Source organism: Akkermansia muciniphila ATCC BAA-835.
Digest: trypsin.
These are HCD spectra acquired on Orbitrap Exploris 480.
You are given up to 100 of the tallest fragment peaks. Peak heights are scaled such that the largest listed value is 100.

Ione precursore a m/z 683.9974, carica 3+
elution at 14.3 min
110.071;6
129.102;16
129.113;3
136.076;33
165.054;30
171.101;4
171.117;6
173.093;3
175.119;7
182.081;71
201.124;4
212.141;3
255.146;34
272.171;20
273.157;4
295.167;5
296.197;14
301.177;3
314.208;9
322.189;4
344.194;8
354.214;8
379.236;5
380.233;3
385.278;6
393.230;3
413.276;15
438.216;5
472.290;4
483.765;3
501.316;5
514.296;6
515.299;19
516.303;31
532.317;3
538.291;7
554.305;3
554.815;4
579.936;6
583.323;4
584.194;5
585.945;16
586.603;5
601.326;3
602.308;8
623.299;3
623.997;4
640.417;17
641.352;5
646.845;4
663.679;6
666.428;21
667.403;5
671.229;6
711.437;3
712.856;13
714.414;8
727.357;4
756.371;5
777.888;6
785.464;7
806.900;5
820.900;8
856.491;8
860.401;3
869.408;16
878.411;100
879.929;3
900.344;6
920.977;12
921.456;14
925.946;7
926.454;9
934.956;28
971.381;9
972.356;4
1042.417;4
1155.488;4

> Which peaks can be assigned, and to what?
182.081 is y1 +Y | 295.167 is y2 +L | 273.157 is b3 +SGK | 344.194 is b4 +A | 472.290 is b5 +K | 601.326 is b6 +E | 714.414 is b7 +L | 785.464 is b8 +A | 393.230 is b8^2 | 856.491 is b9 +A | 712.856 is b14^2 | 756.371 is b15^2 +S | 820.900 is b16^2 +E | 878.411 is b17^2 +D | 934.956 is b18^2 +L | 255.146 is b3-H2O | 583.323 is b6-H2O | 646.845 is b13-NH3^2 | 869.408 is b17-H2O^2 | 925.946 is b18-H2O^2 | 926.454 is b18-NH3^2 | 173.093 is int(AT) | 110.071 is imm(H) | 136.076 is imm(Y)

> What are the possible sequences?
SGKAKELAATQSHDSEDLY
Confidence: 99%

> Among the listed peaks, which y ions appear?
y1 and y2.

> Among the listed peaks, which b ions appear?
b3, b4, b5, b6, b7, b8, b9, b14, b15, b16, b17 and b18.